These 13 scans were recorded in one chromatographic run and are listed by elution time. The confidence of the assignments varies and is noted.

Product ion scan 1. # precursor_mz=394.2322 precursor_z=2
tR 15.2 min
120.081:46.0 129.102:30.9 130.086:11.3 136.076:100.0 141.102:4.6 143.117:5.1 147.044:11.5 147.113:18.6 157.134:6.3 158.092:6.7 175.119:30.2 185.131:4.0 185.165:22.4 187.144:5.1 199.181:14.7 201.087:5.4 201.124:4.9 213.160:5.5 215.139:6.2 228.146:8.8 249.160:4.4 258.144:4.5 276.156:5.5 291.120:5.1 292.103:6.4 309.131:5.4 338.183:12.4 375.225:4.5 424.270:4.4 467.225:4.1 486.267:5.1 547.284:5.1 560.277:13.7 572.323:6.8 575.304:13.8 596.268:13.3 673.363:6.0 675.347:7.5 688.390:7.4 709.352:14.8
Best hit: VLAEVEK
Posterior probability: 0.90
Competing matches: n/a
What each peak is:
ion	m/z
y1-H2O	129.102
a2	185.165
y1	147.113
y5	575.304
y1-NH3	130.086
y6	688.390
y2	276.156
b2	213.160
y2-H2O	258.144
y3	375.225

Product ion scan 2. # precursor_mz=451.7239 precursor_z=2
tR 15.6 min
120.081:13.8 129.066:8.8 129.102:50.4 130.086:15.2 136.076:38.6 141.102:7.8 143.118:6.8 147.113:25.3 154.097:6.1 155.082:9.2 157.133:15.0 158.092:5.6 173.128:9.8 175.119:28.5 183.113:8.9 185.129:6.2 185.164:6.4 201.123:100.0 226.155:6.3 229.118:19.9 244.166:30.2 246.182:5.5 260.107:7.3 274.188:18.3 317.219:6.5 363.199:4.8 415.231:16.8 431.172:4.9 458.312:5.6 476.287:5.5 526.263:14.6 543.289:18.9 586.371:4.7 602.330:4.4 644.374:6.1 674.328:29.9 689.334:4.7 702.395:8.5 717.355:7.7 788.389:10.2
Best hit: DLMQGNPK
Posterior probability: 0.95
Competing matches: n/a
What each peak is:
ion	m/z
a2	201.123
y1-H2O	129.102
y2	244.166
y6	674.328
y1	147.113
b2	229.118
y5	543.289
y4	415.231
y1-NH3	130.086
y5-NH3	526.263
int. MQ	260.107
y2-H2O	226.155
int. MQGN	431.172

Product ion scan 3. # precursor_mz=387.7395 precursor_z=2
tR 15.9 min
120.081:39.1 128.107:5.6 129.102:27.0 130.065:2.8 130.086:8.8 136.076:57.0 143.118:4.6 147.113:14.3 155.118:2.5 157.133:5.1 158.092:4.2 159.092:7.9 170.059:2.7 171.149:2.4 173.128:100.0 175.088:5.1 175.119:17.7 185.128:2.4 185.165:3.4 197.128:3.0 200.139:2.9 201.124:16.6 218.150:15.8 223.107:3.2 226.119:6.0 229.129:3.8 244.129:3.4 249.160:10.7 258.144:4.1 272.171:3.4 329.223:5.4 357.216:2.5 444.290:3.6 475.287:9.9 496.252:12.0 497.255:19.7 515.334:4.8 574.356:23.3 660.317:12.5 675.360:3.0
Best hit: TVVSGIAK
Posterior probability: 0.65
Competing matches: n/a
What each peak is:
ion	m/z
a2	173.128
y1-H2O	129.102
y6	574.356
b2	201.124
y2	218.150
y1	147.113
y5	475.287
y1-NH3	130.086
int. VSG-H2O	226.119
int. SGI	258.144
int. VSG	244.129
y2-H2O	200.139
int. VSGI	357.216

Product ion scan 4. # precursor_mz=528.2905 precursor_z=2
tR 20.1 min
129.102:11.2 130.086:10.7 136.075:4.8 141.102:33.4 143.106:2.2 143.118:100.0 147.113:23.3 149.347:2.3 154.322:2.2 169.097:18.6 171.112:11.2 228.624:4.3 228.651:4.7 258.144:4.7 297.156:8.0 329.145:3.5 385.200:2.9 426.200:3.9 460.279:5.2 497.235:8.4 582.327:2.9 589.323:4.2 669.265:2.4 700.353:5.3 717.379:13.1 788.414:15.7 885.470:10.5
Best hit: GIPAQEALEK
Posterior probability: 0.98
Competing matches: n/a
What each peak is:
ion	m/z
a2	143.118
int. PA-CO	141.102
y1	147.113
int. PA	169.097
y7	788.414
y6	717.379
y1-H2O	129.102
b2	171.112
y1-NH3	130.086
y8	885.470
int. PAQEA	497.235
int. PAQ	297.156
y6-NH3	700.353
y4	460.279
y2-H2O	258.144
y5	589.323
int. PAQE	426.200
int. AQE	329.145

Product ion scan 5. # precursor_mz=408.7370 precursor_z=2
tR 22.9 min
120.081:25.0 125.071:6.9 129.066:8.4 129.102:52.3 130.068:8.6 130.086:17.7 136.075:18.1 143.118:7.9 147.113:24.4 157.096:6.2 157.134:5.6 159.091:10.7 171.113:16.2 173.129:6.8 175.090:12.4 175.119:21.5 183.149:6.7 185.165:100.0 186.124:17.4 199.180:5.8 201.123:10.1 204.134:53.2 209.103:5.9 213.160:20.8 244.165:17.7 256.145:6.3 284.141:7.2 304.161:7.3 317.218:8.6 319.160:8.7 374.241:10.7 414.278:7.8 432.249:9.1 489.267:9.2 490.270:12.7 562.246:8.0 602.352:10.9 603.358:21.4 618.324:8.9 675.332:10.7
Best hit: MALSPLGK
Posterior probability: 0.80
Competing matches: n/a
What each peak is:
ion	m/z
y2	204.134
y1-H2O	129.102
y1	147.113
y1-NH3	130.086
y2-H2O	186.124
a2	175.090
y3	317.218
y4	414.278

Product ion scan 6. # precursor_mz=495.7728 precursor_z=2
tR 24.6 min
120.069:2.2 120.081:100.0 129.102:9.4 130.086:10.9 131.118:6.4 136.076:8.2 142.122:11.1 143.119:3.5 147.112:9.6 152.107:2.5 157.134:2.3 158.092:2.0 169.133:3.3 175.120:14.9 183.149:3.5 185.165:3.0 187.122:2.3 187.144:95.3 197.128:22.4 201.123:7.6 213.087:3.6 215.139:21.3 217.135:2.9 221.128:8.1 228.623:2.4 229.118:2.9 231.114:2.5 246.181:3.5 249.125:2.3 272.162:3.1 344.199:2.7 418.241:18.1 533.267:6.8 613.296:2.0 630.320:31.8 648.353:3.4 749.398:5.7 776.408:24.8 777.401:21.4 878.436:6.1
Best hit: TIGAAAMSLR
Posterior probability: 0.40
Competing matches: n/a
What each peak is:
ion	m/z
a2	187.144
y8	776.408
b2-H2O	197.128
b2	215.139
y1	175.120
y6	648.353
b3	272.162
y1-NH3	158.092

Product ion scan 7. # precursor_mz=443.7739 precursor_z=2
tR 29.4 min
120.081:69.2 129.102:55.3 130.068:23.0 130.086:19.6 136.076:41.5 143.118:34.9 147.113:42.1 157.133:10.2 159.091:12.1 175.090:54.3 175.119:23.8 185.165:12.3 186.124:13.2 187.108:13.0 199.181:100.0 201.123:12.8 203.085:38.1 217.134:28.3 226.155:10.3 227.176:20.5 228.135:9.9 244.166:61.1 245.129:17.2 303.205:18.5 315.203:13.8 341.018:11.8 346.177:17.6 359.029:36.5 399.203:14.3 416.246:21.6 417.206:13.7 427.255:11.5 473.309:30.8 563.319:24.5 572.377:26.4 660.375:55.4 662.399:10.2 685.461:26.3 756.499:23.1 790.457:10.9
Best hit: LLPFTAPK
Posterior probability: 0.98
Competing matches: n/a
What each peak is:
ion	m/z
a2	199.181
imm F	120.081
y2	244.166
y6	660.375
y1-H2O	129.102
y1	147.113
y5	563.319
y4	416.246
b2	227.176
y1-NH3	130.086
int. PFT	346.177
y3	315.203
y2-H2O	226.155

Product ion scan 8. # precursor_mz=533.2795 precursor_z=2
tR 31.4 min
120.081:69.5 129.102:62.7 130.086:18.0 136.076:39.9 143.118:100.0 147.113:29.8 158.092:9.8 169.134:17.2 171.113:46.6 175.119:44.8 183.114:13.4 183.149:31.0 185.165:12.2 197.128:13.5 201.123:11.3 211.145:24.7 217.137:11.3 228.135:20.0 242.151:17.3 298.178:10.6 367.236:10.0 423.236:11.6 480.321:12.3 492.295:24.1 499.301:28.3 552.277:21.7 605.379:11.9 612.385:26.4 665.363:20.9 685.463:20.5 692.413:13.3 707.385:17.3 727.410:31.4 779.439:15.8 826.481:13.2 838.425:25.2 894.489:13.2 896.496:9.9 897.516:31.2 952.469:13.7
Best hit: LNMNTFGLR
Posterior probability: 0.90
Competing matches: n/a
What each peak is:
ion	m/z
imm F	120.081
y1	175.119
y7	838.425
y4	492.295
b2	228.135
y6	707.385
y8	952.469
y1-NH3	158.092

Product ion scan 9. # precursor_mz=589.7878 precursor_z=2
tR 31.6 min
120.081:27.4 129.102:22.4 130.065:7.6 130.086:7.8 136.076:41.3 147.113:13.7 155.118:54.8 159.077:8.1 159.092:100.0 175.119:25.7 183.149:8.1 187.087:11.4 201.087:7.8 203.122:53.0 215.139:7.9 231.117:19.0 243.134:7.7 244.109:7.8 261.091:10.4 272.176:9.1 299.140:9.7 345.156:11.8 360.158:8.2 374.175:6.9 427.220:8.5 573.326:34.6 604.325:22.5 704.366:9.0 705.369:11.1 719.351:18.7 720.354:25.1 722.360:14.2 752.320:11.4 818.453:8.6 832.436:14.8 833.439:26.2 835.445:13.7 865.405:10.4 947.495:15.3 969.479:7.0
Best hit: EAILDEAFDR
Posterior probability: 0.70
Competing matches: n/a
What each peak is:
ion	m/z
imm F	120.081
y1	175.119
y6	752.320
y7	865.405
b2	201.087

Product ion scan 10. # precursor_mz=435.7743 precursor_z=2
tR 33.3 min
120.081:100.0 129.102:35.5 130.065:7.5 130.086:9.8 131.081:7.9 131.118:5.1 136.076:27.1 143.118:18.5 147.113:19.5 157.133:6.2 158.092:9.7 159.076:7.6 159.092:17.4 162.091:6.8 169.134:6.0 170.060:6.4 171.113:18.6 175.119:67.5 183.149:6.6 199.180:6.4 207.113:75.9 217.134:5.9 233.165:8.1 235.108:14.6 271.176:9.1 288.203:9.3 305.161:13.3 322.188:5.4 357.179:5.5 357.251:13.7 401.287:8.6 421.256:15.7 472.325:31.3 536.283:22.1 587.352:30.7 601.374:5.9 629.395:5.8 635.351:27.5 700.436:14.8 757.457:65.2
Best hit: IGLDAIIR
Posterior probability: 0.99
Competing matches: n/a
What each peak is:
ion	m/z
y1	175.119
y7	757.457
y4	472.325
y5	587.352
b2	171.113
a2	143.118
y6	700.436
y1-NH3	158.092
y2	288.203
y2-NH3	271.176
y3	401.287
int. GLDA	357.179

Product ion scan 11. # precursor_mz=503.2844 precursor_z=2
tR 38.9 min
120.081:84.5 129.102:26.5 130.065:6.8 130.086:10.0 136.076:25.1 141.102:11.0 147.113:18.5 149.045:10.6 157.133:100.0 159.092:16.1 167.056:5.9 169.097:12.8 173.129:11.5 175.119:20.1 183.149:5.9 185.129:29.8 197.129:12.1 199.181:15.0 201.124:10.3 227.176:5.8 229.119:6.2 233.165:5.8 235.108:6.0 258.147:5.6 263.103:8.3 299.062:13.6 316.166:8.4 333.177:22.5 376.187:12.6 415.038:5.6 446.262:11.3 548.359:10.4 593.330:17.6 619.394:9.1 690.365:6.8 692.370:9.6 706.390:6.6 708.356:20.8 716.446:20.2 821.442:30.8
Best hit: ALLDFLGEK
Posterior probability: 0.98
Competing matches: n/a
What each peak is:
ion	m/z
a2	157.133
imm F	120.081
y7	821.442
b2	185.129
y1-H2O	129.102
y3	333.177
y6	708.356
y1	147.113
y5	593.330
int. LL-CO	199.181
int. LDF	376.187
y4	446.262
int. LD-CO	201.124
y1-NH3	130.086
int. DF	263.103
int. LD	229.119
int. DF-CO	235.108
int. LL	227.176
y2-H2O	258.147

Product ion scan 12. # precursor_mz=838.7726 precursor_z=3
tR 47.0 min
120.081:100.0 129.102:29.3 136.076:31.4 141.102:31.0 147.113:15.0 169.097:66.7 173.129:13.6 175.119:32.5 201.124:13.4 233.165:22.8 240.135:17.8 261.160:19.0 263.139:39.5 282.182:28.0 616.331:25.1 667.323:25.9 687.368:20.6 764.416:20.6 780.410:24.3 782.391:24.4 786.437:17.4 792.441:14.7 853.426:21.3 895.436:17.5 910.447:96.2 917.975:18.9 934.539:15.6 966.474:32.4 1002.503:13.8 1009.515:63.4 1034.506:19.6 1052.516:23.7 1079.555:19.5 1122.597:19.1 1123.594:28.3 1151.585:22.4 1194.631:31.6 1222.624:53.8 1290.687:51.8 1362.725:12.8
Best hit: SRPYLFSNSVAPAIIGASLEM[Oxidation]FK
Posterior probability: 0.60
Competing matches: n/a
What each peak is:
ion	m/z
imm F	120.081
b11	1222.624
a11	1194.631
imm Y	136.076
y1-H2O	129.102
a10	1123.594
int. PAI	282.182
b9	1052.516
b10	1151.585
b6	764.416
b9-H2O	1034.506
int. APA	240.135
y1	147.113

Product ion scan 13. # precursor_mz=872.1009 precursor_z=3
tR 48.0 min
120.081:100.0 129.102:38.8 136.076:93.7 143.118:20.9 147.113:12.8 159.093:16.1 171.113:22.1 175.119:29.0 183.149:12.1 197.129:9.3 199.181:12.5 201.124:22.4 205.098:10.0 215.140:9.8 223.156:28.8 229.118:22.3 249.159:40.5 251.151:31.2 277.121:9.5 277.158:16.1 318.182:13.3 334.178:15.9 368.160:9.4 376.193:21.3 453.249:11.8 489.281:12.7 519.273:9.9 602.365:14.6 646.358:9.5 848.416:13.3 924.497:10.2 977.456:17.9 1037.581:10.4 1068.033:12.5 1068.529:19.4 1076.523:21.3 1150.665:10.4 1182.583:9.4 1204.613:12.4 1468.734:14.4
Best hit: IDFESVIENVTYKVESDEATGLR
Posterior probability: 0.90
Competing matches: n/a
What each peak is:
ion	m/z
imm F	120.081
imm Y	136.076
y1	175.119
a2	201.124
b2	229.118
int. GL	171.113
y10	1076.523
b3	376.193
int. GL-CO	143.118
y9	977.456
y13	1468.734
y8	848.416
y11	1204.613
int. FE	277.121
y6	646.358

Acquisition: Protease used: trypsin. Tandem mass spectra were obtained on Q Exactive HF by means of HCD fragmentation.